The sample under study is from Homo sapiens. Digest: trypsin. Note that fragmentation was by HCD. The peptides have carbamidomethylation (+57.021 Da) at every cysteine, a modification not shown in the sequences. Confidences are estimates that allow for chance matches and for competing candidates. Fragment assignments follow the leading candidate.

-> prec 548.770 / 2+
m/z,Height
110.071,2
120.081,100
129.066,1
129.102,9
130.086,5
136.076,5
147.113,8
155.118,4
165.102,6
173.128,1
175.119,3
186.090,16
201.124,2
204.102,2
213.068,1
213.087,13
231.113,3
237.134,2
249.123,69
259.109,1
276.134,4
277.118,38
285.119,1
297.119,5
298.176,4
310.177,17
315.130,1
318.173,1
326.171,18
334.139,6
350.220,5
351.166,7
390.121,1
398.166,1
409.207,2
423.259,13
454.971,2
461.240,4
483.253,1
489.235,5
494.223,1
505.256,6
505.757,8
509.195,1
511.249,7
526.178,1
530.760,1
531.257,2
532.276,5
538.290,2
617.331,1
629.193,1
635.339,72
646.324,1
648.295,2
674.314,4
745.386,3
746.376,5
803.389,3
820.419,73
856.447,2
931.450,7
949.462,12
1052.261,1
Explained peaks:
m/z 120.081: imm. F
m/z 820.419: y7
m/z 635.339: y5
m/z 249.123: a2
m/z 277.118: b2
m/z 326.171: int. PDI
m/z 310.177: y2
m/z 423.259: y3
m/z 213.087: int. PD
m/z 949.462: y8
m/z 129.102: y1-H2O
m/z 147.113: y1
m/z 931.450: y8-H2O
m/z 334.139: b3
m/z 489.235: int. PDIY
m/z 130.086: y1-NH3
m/z 746.376: y6-NH3
m/z 136.076: imm. Y
m/z 745.386: y6-H2O
m/z 803.389: y7-NH3
m/z 538.290: y4
m/z 259.109: b2-H2O
m/z 315.130: int. Q[+0.9840]GQ
m/z 398.166: int. GQPD
m/z 617.331: y5-H2O
m/z 318.173: y5++
Top candidate: FQ[+0.9840]GQPDIYK
Certainty: almost certain
Close rivals: -
Mods: deamidation on Q2; Theoretical neutral mass: 1095.5237 Da; Bond coverage: 8 of 8; From protein: Paired amphipathic helix protein Sin3a (SIN3A, Q96ST3); Residues: 318-326